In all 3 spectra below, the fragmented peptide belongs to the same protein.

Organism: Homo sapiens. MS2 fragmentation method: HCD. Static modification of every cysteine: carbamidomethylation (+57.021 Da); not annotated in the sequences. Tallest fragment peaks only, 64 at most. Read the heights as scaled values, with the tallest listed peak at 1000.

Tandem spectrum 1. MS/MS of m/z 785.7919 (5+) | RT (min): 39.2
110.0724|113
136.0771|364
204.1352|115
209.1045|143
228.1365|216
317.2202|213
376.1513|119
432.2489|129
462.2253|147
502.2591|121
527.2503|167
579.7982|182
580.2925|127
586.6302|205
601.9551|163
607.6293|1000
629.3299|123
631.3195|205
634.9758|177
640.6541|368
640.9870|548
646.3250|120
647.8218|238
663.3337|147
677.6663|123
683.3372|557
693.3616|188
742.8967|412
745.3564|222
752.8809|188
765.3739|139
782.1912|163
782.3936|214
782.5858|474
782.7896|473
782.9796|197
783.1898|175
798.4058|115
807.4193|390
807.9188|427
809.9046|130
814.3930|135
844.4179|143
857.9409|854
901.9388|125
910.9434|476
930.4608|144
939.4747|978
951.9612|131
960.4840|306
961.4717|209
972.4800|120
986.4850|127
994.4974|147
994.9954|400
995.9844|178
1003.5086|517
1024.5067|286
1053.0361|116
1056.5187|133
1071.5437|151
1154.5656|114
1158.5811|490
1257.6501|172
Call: HAM(+15.99)KPINDNKEPLNSDVQYTEVQVSSAESHKDLGK
How sure: 0.99
Peak identities: 110.07 H immonium, 136.08 Y immonium, 204.14 y2, 209.10 b2, 228.14 int IN, 317.22 y3, 432.25 y4, 462.23 b8++, 502.26 b13+++, 527.25 int PLNSD, 579.80 y11++, 607.63 b16+++, 629.33 y12++, 640.65 b17+++, 640.99 b17+++ 13C, 647.82 b11++, 683.34 b18+++, 693.36 y13++, 742.90 y14++, 752.88 b13++, 782.19 parent-H2O^5, 782.39 parent-NH3^5, 798.41 y15-H2O++, 807.42 y15++, 807.92 y15++ 13C, 809.90 b14++, 814.39 b21+++, 844.42 b15-H2O++, 857.94 y16++, 901.94 b16-H2O++, 910.94 b16++, 930.46 y17-H2O++, 939.47 y17++, 951.96 b17-NH3++, 960.48 b17++, 994.50 y18-H2O++, 995.00 y18-NH3++, 1003.51 y18++, 1024.51 b18++, 1053.04 y19++, 1071.54 y10, 1158.58 y11, 1257.65 y12

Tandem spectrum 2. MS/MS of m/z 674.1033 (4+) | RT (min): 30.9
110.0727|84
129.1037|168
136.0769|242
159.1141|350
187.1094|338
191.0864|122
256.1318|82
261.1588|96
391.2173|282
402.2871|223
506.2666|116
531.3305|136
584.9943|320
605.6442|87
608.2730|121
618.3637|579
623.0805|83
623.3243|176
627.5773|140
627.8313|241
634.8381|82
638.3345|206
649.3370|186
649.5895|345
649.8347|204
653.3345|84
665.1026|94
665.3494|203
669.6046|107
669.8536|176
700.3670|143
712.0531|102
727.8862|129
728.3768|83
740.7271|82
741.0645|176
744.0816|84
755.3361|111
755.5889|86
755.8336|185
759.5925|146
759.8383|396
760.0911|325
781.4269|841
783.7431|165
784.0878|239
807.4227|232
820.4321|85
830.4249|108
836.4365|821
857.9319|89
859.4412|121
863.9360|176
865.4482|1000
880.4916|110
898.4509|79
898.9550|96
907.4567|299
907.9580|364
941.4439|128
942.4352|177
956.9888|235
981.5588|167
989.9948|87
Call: VSSAESHKDLGKKDTETVYSEVRK
How sure: 0.99
Peak identities: 110.07 H immonium, 129.10 y1-H2O, 136.08 Y immonium, 159.11 a2, 187.11 b2, 256.13 b3-H2O, 391.22 y6++, 402.29 y3, 531.33 y4, 584.99 y15+++, 618.36 y5, 623.32 y16+++, 627.58 y22++++, 627.83 y22++++ 13C, 638.33 b18+++, 649.34 y23++++, 649.59 y23++++ 13C, 649.83 y23++++ 13C2, 669.60 parent-H2O++++, 669.85 parent-NH3++++, 727.89 y12++, 740.73 y19+++, 741.06 y19+++ 13C, 781.43 y6, 783.74 y20+++, 807.42 y21+++, 820.43 y14++, 836.44 y22+++, 865.45 y23+++, 880.49 y7, 898.45 b17-H2O++, 898.96 b17-NH3++, 907.46 b17++, 907.96 b17++ 13C, 941.44 b9, 956.99 b18++, 981.56 y8

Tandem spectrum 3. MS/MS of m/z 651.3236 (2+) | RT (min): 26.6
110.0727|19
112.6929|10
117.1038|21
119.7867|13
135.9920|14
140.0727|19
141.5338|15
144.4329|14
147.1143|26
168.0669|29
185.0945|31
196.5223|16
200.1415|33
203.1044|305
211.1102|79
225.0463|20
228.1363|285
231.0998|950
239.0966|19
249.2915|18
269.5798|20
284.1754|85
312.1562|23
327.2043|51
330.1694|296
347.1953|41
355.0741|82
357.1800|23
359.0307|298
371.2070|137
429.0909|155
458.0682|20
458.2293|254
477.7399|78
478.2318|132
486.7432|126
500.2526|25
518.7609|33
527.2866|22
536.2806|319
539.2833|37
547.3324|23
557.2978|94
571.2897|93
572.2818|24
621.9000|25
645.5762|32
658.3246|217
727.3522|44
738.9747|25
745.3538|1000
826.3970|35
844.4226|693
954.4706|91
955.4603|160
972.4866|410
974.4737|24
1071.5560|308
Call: TEVQVSSAESHK
How sure: 0.99
Peak identities: 110.07 H immonium, 147.11 y1, 200.14 int VQ-CO, 203.10 a2, 228.14 int VQ, 231.10 b2, 284.18 y2, 312.16 b3-H2O, 327.20 int VQV, 330.17 b3, 357.18 int EVQ, 371.21 y3, 458.23 b4, 477.74 y9-H2O++, 478.23 y9-NH3++, 486.74 y9++, 500.25 y4, 536.28 y10++, 539.28 b5-H2O, 557.30 b5, 571.29 y5, 658.32 y6, 727.35 y7-H2O, 745.35 y7, 844.42 y8, 954.47 y9-H2O, 955.46 y9-NH3, 972.49 y9, 1071.56 y10

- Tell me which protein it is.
  Platelet endothelial cell adhesion molecule (PECAM1, P16284).

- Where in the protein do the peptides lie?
  HAMKPINDNKEPLNSDVQYTEVQVSSAESHKDLGK (672-706), TEVQVSSAESHK (691-702), VSSAESHKDLGKKDTETVYSEVRK (695-718).

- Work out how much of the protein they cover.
  Coverage 6% (47/738 residues).